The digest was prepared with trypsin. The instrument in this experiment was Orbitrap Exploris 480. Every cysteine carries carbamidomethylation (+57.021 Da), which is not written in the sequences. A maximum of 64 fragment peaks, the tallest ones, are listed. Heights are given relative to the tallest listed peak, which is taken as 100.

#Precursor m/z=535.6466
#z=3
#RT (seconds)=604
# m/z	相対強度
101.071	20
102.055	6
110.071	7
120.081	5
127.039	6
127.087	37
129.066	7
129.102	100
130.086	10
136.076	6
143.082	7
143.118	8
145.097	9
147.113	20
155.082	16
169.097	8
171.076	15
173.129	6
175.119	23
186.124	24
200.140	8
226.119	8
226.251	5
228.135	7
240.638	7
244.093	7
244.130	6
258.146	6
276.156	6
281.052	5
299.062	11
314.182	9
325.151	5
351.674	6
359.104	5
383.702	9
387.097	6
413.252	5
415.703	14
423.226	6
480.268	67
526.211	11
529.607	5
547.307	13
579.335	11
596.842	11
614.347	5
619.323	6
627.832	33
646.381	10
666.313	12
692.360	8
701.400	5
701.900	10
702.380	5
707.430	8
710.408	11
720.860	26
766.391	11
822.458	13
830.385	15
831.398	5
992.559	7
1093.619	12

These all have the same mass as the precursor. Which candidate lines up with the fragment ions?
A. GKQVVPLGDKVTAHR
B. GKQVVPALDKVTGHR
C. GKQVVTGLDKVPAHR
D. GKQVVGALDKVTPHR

GKQVVTGLDKVPAHR, option C.

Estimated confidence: 99%
Interpreted peaks: 175.119 y1+, 480.268 y4+, 240.638 y4++, 579.335 y5+, 707.430 y6+, 822.458 y7+, 992.559 y9+, 1093.619 y10+, 547.307 y10++, 596.842 y11++, 646.381 y12++, 710.408 y13++, 186.124 b2+, 314.182 b3+, 413.252 b4+, 701.400 y13-H2O++, 701.900 y13-NH3++, 169.097 b2-NH3+, 258.146 internal VTG, 101.071 imm(Q), 110.071 imm(H)